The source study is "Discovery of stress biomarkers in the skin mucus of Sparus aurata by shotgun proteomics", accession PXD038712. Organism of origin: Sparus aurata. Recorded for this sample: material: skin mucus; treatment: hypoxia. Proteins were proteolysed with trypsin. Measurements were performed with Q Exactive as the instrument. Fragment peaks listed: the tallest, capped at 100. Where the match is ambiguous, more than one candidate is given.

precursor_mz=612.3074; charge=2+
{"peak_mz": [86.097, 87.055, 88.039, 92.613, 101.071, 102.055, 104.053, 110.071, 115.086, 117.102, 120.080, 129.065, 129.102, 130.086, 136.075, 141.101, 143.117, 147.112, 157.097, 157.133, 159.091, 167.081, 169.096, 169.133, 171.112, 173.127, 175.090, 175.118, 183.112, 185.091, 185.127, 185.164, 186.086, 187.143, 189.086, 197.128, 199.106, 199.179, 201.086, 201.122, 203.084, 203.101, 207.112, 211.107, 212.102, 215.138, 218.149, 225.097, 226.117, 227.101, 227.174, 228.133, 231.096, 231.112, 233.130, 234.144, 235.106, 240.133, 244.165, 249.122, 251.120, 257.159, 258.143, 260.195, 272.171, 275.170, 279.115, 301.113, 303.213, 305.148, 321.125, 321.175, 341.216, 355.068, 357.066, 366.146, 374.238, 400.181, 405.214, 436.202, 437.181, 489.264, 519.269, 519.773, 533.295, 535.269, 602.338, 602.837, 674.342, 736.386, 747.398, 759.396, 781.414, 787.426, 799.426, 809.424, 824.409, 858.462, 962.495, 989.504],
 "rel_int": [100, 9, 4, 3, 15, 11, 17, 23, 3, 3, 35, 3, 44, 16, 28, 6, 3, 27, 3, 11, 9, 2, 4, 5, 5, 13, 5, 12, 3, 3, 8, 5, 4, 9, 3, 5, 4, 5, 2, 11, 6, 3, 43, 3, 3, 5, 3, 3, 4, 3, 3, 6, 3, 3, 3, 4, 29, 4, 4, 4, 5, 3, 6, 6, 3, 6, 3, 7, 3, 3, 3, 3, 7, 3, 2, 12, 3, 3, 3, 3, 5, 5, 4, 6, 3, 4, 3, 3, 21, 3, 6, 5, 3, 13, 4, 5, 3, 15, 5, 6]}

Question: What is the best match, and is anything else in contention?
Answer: SFMALGQDVQK, near certain

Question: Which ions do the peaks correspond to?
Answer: imm L/I = 86.097, imm D = 88.039, imm Q = 101.071, imm M = 104.053, imm F = 120.080, y1-H2O = 129.102, y1-NH3 = 130.086, internal LG-CO = 143.117, y1 = 147.112, internal AL-CO = 157.133, internal LG = 171.112, internal MA-CO = 175.090, internal AL = 185.127, internal GQ = 186.086, internal MA = 203.084, a2 = 207.112, internal VQ = 228.133, b2 = 235.106, internal FM-CO = 251.120, y2-H2O = 257.159, y2-NH3 = 258.143, y2 = 275.170, internal FM = 279.115, internal GQD = 301.113, b3 = 366.146, y3 = 374.238, internal GQDV = 400.181, b4 = 437.181, y4 = 489.264, y6 = 674.342, y7 = 787.426, y8 = 858.462, y9 = 989.504

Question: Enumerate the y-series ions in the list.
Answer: y1, y2, y3, y4, y6, y7, y8 and y9.

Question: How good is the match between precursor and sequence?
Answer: Compared with the calculated m/z (612.3081), the error amounts to -1.1 ppm.

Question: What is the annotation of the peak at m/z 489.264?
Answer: At m/z 489.264: y4, corresponding to the last 4 residues (DVQK), charge 1+.